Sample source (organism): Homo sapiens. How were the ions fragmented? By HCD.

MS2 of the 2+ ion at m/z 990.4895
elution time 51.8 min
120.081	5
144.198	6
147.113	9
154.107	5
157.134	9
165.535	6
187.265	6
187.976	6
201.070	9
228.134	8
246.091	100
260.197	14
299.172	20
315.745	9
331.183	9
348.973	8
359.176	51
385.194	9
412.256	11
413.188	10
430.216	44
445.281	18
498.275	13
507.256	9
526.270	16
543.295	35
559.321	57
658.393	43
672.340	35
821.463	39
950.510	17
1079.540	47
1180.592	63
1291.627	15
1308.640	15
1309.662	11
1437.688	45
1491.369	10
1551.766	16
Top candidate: MNIALEQTEEYVNGQLK
Assignment confidence: high
Modified residues: none
Chemical formula: C85H138N22O30S
Calculated monoisotopic mass: 1978.9670 Da
Bonds covered: 14 of 16
Species: Homo sapiens
Stretches of unproven order: M1-N2, G14-Q15
Fragment ions: y(1) at 147.113 | y(2) at 260.197 | y(4) at 445.281 | y(5) at 559.321 | y(6) at 658.393 | y(7) at 821.463 | y(8) at 950.510 | y(9) at 1079.540 | y(10) at 1180.592 | y(11) at 1308.640 | y(12) at 1437.688 | b(2) at 246.091 | b(3) at 359.176 | b(4) at 430.216 | b(5) at 543.295 | b(6) at 672.340 | y(11)-NH3 at 1291.627 | b(4)-NH3 at 413.188 | b(5)-NH3 at 526.270 | a(3) at 331.183 | int NI at 228.134 | int NIA at 299.172 | int NIAL at 412.256